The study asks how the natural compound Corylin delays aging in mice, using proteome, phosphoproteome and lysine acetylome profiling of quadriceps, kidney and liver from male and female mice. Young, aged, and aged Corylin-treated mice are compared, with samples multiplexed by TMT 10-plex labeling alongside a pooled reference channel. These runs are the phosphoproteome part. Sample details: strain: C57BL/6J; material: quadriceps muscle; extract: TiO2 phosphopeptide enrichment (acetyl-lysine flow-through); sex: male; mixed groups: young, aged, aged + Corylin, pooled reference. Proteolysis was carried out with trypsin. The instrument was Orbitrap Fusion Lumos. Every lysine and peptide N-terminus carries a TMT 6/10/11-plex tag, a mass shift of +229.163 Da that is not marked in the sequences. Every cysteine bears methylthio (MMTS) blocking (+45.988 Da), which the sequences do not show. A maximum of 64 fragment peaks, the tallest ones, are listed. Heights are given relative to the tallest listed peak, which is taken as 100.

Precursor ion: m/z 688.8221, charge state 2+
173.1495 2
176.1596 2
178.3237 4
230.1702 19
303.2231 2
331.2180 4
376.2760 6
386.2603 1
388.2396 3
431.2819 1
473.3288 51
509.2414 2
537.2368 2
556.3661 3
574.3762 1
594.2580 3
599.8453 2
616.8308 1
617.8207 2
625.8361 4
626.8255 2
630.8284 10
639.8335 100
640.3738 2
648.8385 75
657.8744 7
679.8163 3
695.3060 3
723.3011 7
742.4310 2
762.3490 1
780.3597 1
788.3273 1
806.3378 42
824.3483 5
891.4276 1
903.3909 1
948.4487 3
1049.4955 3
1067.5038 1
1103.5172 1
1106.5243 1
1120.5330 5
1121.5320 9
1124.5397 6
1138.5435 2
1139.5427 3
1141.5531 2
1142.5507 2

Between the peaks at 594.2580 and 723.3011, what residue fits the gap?
The peaks are 129.0431 apart, matching glutamate (E) with residue mass 129.0426.

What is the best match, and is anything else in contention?
TGCGET[Phospho]PK - 0.99

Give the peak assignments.
cleaved tag (230.1702) | a1 (303.2231) | b1 (331.2180) | y1 (376.2760) | b2 (388.2396) | y2 (473.3288) | a3 (509.2414) | b3 (537.2368) | y3-H3PO4 (556.3661) | b4 (594.2580) | prec-H3PO4++ (639.8335) | prec-H2O++ (679.8163) | a5 (695.3060) | b5 (723.3011) | y5-H3PO4 (742.4310) | b6-H3PO4 (806.3378) | y6-H3PO4 (891.4276) | b7-H3PO4 (903.3909) | y7-H3PO4 (948.4487)

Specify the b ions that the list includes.
b1, b2, b3, b4 and b5.

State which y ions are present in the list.
y1 and y2.